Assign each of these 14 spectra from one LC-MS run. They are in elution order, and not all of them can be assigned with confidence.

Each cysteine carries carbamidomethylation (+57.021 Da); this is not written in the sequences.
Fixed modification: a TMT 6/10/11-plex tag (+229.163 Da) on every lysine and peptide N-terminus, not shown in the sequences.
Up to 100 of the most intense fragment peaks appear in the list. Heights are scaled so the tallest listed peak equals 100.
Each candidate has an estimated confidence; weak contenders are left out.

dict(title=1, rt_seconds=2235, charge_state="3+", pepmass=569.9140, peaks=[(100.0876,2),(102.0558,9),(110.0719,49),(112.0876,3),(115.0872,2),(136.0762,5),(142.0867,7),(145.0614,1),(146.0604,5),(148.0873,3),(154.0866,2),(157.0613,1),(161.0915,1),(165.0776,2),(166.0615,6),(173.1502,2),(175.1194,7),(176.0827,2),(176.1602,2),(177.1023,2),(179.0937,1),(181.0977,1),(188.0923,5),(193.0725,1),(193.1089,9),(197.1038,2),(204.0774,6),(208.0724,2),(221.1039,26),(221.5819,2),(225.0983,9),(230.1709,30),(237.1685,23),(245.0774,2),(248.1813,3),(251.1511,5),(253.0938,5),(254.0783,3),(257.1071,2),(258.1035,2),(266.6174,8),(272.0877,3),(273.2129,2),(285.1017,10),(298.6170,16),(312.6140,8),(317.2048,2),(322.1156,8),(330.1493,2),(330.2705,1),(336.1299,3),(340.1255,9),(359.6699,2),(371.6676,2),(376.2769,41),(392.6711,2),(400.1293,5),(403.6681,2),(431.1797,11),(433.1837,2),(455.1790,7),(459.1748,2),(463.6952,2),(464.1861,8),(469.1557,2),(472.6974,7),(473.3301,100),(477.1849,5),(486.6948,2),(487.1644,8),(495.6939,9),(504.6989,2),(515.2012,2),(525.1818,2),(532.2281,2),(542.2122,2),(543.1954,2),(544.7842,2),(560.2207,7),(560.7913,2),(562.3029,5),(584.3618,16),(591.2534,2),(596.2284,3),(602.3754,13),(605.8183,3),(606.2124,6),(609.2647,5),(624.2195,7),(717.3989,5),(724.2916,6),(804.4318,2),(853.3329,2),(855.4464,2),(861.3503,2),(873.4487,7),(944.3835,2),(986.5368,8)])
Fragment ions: none made
Best hit: not identified

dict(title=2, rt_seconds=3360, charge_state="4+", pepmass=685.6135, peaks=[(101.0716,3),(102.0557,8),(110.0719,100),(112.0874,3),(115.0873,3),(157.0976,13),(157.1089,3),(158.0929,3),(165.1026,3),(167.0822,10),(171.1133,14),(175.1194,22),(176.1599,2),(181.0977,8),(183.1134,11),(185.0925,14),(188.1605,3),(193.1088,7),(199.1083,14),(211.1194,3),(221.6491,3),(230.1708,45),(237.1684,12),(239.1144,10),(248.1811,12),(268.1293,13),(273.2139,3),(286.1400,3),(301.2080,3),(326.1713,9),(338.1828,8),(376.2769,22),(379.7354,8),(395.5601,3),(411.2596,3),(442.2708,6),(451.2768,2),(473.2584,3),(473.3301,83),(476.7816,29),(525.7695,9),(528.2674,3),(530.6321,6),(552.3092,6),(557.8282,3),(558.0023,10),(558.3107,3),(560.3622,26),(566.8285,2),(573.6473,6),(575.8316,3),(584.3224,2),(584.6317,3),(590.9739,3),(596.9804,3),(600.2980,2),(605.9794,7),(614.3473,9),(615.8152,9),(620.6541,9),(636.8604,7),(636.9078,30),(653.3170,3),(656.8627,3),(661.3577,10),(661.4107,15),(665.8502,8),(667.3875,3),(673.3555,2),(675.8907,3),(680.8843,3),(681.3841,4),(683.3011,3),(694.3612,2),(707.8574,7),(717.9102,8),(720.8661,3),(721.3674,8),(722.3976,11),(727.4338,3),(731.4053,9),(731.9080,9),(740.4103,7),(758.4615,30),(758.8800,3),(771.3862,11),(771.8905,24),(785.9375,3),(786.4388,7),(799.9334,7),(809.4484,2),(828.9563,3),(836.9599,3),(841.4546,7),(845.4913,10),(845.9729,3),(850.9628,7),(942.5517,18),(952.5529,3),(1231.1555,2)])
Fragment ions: 102.0557 is immonium E, 112.0874 is immonium R-NH3, 230.1708 is cleaved tag, 237.1684 is y2++, 268.1293 is internal-TPS-H2O, 273.2139 is a1, 286.1400 is internal-TPS, 301.2080 is b1, 376.2769 is y1, 379.7354 is y5++, 473.3301 is y2, 560.3622 is y3, 665.8502 is b10++, 758.4615 is y5
Best hit: ARFLPESENGFTVSCGTPSPK, probability 65%; ARFLPESENGFTVSCGPTSPK, probability 10%
These differ by one swap of neighbours.

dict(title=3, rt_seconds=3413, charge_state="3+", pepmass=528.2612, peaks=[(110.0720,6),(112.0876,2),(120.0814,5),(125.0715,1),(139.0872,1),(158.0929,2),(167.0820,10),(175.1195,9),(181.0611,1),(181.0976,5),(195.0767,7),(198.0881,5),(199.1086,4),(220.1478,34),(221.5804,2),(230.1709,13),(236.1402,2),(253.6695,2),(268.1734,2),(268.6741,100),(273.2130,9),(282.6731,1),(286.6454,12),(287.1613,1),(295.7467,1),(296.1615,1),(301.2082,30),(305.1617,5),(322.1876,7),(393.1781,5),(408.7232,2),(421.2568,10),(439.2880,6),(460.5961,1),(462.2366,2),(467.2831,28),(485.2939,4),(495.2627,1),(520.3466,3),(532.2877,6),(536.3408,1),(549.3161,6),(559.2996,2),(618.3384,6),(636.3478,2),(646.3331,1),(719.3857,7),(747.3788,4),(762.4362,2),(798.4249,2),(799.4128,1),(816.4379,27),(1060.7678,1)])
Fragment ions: none made
Best hit: no peptide assigned

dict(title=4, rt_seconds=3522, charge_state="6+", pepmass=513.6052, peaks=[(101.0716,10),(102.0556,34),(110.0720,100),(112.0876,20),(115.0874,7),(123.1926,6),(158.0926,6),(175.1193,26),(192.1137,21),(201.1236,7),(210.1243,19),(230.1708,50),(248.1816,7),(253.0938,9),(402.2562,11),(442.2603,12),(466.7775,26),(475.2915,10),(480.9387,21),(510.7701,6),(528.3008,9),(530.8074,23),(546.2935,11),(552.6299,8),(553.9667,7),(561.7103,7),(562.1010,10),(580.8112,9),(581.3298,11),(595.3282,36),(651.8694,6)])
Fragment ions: none made
Best hit: not identified

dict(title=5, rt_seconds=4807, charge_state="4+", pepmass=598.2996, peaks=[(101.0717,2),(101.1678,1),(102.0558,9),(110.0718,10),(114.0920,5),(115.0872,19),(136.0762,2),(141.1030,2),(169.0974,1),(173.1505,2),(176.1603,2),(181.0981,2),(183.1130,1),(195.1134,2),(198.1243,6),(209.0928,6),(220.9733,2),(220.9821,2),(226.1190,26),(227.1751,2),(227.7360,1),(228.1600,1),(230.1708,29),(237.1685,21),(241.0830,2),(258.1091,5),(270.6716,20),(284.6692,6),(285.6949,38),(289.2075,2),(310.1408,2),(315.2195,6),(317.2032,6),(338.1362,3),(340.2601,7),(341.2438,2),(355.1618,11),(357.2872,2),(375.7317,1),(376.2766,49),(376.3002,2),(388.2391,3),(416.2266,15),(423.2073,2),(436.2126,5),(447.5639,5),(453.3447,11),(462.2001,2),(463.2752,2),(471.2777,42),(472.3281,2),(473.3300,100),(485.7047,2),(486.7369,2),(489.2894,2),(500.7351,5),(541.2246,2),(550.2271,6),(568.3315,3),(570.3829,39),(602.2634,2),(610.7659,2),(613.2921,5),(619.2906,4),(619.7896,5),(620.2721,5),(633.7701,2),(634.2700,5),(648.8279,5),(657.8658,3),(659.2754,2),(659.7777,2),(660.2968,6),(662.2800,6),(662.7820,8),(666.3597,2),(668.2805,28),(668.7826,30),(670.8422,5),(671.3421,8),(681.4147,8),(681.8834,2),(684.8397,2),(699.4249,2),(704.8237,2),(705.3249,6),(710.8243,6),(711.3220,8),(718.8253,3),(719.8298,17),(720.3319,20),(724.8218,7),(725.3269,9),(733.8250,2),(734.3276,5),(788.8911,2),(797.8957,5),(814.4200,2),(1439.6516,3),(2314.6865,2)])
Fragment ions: none made
Best hit: no reliable match

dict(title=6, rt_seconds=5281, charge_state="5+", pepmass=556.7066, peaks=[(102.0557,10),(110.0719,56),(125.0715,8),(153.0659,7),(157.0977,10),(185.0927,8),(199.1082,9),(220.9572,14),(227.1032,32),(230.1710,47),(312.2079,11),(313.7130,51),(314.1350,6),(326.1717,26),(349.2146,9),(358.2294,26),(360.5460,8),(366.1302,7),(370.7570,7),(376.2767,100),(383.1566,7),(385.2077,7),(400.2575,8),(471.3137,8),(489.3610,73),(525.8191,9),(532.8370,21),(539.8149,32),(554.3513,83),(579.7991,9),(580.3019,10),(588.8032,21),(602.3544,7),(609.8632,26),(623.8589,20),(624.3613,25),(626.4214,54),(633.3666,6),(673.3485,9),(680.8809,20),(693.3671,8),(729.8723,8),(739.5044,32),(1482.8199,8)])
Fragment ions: none made
Best hit: no reliable match

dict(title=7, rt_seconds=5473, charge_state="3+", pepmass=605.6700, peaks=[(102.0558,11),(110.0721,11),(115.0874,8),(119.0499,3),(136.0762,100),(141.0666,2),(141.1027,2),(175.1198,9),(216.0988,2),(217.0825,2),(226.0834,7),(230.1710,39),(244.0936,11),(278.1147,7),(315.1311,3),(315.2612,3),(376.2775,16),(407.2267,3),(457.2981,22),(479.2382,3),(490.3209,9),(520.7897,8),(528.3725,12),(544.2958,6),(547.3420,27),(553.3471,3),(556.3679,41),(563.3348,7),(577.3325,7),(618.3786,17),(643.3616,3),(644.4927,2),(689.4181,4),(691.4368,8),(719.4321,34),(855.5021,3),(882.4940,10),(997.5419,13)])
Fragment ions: none made
Best hit: no peptide assigned
Part of the spectrum fits: INVYYNEAAGNK [z=3] - 376.2775 is y1, 457.2981 is b2, 490.3209 is y2, 547.3420 is y3, 556.3679 is b3, 618.3786 is y4, 689.4181 is y5, 719.4321 is b4, 882.4940 is b5

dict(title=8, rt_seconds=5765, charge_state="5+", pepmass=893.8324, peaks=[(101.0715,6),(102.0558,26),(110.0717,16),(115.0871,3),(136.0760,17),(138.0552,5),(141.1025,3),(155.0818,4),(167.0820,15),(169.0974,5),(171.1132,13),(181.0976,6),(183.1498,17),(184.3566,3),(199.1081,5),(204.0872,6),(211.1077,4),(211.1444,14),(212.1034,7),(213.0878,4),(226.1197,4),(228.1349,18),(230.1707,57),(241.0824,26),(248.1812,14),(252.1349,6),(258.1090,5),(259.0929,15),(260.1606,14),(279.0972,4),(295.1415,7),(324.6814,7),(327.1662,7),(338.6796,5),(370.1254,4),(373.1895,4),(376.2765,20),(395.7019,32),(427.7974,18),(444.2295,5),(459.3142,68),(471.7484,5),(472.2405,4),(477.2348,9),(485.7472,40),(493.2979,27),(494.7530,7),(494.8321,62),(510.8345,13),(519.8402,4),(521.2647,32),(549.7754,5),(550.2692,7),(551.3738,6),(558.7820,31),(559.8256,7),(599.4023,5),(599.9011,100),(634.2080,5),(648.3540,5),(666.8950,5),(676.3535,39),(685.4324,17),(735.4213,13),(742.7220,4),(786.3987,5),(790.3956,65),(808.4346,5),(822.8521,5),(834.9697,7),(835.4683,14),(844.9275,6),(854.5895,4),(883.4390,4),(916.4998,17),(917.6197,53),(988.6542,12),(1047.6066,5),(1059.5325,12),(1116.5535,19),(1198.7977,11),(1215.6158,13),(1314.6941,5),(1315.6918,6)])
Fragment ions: none made
Best hit: unknown

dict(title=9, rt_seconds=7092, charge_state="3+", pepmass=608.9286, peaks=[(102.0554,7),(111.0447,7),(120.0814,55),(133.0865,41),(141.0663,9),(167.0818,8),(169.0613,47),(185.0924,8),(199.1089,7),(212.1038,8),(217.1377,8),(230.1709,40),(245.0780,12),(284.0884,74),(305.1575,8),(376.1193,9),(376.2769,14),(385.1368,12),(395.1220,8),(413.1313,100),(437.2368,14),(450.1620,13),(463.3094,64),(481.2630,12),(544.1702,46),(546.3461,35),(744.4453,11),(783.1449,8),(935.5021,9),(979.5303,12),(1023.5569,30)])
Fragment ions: none made
Best hit: no peptide assigned

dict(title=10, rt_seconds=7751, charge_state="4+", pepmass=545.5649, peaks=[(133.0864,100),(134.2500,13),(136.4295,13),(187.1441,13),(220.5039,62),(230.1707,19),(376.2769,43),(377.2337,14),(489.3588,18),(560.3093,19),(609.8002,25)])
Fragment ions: none made
Best hit: no peptide assigned

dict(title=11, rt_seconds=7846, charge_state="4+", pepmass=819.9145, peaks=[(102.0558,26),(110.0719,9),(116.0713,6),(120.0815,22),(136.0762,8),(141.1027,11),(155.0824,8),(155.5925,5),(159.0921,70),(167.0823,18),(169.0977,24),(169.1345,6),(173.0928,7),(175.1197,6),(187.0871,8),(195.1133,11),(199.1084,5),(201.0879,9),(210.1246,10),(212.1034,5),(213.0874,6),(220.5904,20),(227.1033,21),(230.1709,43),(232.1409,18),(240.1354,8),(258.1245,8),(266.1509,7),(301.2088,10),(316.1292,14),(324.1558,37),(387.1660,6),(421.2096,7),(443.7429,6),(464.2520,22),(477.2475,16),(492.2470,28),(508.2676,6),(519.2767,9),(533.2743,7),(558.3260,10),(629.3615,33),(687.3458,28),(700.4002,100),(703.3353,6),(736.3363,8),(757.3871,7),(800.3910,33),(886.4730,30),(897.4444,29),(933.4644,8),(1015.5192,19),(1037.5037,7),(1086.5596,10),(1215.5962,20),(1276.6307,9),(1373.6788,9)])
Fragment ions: none made
Best hit: unidentified

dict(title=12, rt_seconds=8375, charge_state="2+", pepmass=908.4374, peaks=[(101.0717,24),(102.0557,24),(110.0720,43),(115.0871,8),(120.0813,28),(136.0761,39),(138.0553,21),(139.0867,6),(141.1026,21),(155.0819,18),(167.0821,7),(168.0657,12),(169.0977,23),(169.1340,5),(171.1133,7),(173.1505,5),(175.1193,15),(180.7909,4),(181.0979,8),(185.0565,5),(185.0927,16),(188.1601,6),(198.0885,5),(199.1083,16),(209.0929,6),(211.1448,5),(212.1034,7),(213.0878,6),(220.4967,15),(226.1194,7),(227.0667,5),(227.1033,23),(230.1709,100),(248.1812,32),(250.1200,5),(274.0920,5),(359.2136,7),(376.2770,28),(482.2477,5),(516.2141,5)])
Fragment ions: none made
Best hit: unidentified

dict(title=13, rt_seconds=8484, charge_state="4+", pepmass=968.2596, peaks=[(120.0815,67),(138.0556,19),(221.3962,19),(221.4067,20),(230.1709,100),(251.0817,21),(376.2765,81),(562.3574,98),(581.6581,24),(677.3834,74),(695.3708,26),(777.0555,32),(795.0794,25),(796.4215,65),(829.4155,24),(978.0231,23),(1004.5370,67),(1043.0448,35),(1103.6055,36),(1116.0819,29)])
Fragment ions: 120.0815 is immonium F, 230.1709 is cleaved tag, 376.2765 is y1, 562.3574 is y2, 677.3834 is y3, 1004.5370 is y7, 1043.0448 is y18-NH3++, 1103.6055 is y8
Best hit: GREGS[Phospho]LTGTKDQAPDEFVGLGLVGGNVDWK, probability 25%; GREGSLT[Phospho]GTKDQAPDEFVGLGLVGGNVDWK, probability 15%; GREGSLTGT[Phospho]KDQAPDEFVGLGLVGGNVDWK, probability 15%
The peaks do not settle the modification site.

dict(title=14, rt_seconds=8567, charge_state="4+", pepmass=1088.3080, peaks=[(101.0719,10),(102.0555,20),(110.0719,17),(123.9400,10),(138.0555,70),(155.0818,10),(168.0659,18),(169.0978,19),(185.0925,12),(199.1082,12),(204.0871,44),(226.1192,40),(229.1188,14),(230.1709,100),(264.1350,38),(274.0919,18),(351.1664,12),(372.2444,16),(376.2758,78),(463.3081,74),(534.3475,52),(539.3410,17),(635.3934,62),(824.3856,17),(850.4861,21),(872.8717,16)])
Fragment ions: none made
Best hit: unassigned

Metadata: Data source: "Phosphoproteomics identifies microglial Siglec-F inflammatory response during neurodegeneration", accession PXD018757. The specimen is from Mus musculus. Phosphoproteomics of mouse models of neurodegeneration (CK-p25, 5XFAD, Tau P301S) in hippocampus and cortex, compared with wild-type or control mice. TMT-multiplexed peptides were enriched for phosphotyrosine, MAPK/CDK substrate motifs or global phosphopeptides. Conditions of this sample: method: TMT labelled, phosphopeptide enrichment, LC-MS/MS. The digest was prepared with trypsin. Fragmentation | HCD.